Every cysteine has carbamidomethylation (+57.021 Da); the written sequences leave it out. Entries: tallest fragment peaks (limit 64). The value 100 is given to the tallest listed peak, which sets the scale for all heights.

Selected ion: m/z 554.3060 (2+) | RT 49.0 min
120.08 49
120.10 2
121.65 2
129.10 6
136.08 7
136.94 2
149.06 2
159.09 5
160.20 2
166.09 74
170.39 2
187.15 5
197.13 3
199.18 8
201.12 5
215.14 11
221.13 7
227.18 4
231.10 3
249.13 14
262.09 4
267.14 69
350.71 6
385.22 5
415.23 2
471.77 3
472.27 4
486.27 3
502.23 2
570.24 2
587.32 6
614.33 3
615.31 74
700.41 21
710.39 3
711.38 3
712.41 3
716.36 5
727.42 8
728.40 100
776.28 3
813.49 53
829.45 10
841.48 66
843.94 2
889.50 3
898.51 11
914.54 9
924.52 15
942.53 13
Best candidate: LDRTEIITF [confident]
Modifications: none; Calculated mass: 1106.5972 Da; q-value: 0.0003; Neutral mass: 1106.597 Da; Termini: one end was not made by the enzyme
Fragment ions: 120.08 = F immonium; 166.09 = y1; 187.15 = IT-CO internal; 197.13 = IT-H2O internal; 199.18 = II-CO internal; 201.12 = a2; 215.14 = IT internal; 227.18 = II internal; 231.10 = TE internal; 249.13 = y2-H2O; 267.14 = y2; 385.22 = b3; 471.77 = b8++; 486.27 = b4; 587.32 = a5; 615.31 = b5; 700.41 = a6; 710.39 = b6-H2O; 711.38 = b6-NH3; 728.40 = b6; 813.49 = a7; 841.48 = b7; 914.54 = a8; 924.52 = b8-H2O; 942.53 = b8

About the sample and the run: Protein digestion was performed with trypsin. Instrument: Orbitrap Exploris 480, HCD.